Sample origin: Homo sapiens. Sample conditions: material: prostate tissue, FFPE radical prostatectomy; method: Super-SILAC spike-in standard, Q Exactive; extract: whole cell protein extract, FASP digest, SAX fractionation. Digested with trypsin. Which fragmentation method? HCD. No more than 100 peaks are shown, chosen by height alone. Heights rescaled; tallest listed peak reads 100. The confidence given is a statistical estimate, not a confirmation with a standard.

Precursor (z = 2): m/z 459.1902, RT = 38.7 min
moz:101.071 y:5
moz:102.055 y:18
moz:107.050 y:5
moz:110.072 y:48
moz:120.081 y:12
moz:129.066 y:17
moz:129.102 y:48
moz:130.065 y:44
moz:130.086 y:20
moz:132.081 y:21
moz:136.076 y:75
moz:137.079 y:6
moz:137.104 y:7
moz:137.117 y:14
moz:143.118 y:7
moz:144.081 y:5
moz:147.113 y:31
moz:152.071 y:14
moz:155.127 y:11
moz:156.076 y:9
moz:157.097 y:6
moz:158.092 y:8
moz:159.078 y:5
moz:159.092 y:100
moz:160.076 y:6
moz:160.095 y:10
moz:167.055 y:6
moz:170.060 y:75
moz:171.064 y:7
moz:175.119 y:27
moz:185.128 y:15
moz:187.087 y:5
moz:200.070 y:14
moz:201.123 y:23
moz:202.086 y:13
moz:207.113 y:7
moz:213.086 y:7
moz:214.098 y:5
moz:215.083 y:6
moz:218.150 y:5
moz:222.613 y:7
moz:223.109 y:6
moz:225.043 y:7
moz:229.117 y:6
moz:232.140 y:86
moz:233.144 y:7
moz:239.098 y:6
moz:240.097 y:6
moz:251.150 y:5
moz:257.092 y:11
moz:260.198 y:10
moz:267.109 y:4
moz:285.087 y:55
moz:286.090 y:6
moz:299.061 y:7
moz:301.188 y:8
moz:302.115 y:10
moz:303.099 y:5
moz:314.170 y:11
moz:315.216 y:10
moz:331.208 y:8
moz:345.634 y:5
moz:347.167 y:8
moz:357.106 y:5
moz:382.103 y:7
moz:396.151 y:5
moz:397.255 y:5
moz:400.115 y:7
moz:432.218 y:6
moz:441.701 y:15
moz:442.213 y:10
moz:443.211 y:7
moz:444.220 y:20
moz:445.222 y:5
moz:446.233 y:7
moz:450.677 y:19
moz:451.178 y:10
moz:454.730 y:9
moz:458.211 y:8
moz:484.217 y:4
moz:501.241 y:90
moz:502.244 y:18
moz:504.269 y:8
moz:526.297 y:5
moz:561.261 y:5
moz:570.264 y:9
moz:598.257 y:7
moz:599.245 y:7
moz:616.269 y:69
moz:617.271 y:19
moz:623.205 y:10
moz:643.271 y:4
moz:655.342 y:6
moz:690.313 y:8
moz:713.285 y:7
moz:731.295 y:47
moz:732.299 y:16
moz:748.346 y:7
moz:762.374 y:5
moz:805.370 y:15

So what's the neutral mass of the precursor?
Evaluating 2 × (m/z − 1.00728) gives 916.366 Da.

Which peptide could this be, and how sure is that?
WDN(deam)GPDGR 99%

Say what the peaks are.
175.119: y1+ | 232.140: y2+ | 347.167: y3+ | 444.220: y4+ | 222.613: y4++ | 501.241: y5+ | 616.269: y6+ | 731.295: y7+ | 302.115: b2+ | 158.092: y1-NH3+ | 214.098: y4-NH3++ | 484.217: y5-NH3+ | 598.257: y6-H2O+ | 599.245: y6-NH3+ | 713.285: y7-H2O+ | 400.115: b3-NH3+ | 450.677: precursor-NH3++ | 159.092: imm. W | 160.095: imm. W iso1 | 233.144: y2+ iso1 | 445.222: y4+ iso1 | 451.178: precursor-NH3++ iso1 | 502.244: y5+ iso1 | 617.271: y6+ iso1 | 732.299: y7+ iso1